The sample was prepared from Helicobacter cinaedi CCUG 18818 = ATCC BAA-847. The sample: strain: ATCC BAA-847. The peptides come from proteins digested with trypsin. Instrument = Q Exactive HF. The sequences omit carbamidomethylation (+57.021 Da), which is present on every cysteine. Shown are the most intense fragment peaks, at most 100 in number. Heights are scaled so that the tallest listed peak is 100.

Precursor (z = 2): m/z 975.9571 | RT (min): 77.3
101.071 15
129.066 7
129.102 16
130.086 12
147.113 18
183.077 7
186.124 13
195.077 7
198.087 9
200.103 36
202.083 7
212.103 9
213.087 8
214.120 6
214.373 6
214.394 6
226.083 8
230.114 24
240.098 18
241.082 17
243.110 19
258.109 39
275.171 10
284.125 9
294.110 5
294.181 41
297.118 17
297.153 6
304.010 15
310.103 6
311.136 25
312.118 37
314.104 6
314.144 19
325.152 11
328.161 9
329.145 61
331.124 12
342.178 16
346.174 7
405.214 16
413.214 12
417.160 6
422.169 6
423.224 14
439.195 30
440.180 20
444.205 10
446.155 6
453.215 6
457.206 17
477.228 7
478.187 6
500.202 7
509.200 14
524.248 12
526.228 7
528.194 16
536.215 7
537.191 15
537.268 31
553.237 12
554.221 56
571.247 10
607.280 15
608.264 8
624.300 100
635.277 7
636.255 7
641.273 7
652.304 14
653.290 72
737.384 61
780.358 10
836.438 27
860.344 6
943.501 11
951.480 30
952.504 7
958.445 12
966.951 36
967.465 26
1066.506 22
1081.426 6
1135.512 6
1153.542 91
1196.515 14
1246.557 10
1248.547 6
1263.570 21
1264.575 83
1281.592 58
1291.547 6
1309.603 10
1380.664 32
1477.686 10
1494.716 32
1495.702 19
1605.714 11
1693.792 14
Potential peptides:
1. QEAQNVQSDDVLSNEFK - high, 99%
PTMs: none; Formula: C81H127N23O33; Explained intensity: 73%; Cleavages seen: 14 of 16; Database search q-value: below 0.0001; Protein's organism: Helicobacter cinaedi; Measured neutral mass: 1949.900 Da
Fragment assignments:
147.113 y1
294.181 y2
423.224 y3
537.268 y4
624.300 y5
737.384 y6
951.480 y8
1066.506 y9
1153.542 y10
1281.592 y11
1380.664 y12
1494.716 y13
1693.792 y15
258.109 b2
329.145 b3
457.206 b4
571.247 b5
129.102 y1-H2O
130.086 y1-NH3
405.214 y3-H2O
1264.575 y11-NH3
1477.686 y13-NH3
240.098 b2-H2O
241.082 b2-NH3
311.136 b3-H2O
312.118 b3-NH3
439.195 b4-H2O
440.180 b4-NH3
553.237 b5-H2O
554.221 b5-NH3
652.304 b6-H2O
653.290 b6-NH3
780.358 b7-H2O
1196.515 b11-H2O
1309.603 b12-H2O
101.071 a1
230.114 a2
966.951 precursor-H2O++
186.124 internal NV-CO
200.103 internal AQ
202.083 internal SN
214.120 internal NV
243.110 internal QN
314.144 internal AQN
331.124 internal QSD
342.178 internal QNV
413.214 internal AQNV
417.160 internal SDDV
446.155 internal QSDD